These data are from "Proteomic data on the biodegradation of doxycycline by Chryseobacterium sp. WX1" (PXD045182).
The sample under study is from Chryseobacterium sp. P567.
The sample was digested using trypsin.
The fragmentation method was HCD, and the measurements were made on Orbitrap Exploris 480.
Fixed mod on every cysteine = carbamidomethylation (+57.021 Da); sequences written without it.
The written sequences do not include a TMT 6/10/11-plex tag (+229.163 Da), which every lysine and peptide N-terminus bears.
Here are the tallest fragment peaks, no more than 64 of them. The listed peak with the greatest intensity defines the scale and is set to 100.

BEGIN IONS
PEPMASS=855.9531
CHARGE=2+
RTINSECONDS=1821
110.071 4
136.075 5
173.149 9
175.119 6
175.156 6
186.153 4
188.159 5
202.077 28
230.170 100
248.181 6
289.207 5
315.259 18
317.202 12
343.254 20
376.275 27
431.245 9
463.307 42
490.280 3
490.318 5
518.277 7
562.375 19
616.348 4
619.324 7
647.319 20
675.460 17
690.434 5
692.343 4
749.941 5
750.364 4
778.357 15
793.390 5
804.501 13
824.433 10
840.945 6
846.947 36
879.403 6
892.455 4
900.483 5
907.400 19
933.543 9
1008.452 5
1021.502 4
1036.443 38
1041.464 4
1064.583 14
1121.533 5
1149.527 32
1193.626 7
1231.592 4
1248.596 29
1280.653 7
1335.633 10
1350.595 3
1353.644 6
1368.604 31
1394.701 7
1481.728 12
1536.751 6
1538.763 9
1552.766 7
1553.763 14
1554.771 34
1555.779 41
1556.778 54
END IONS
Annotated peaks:
376.275  y1 +K
463.307  y2 +S
562.375  y3 +V
675.460  y4 +L
804.501  y5 +E
933.543  y6 +E
1064.583  y7 +M
1193.626  y8 +E
1280.653  y9 +S
1394.701  y10 +N
317.202  b1 +S
431.245  b2 +N
518.277  b3 +S
647.319  b4 +E
778.357  b5 +M
907.400  b6 +E
1036.443  b7 +E
1149.527  b8 +L
1248.596  b9 +V
1335.633  b10 +S
289.207  a1
490.280  a3
619.324  a4
750.364  a5
879.403  a6
1008.452  a7
1121.533  a8
846.947  precursor-H2O²⁺
230.170  cleaved tag
Top candidate: SNSEMEELVSK
Est. probability: 99%
Modified residues: only the fixed ones
Chemical formula: C66[13C]8H125N15[15N]2O26S
Mass error: +0.3 ppm
Backbone bonds with an ion: 10 of 10
Protein match: Class I SAM-dependent methyltransferase (EU348_08905, A0A411DLR3)
Location: 171-181
Cleavage: one end was not made by the enzyme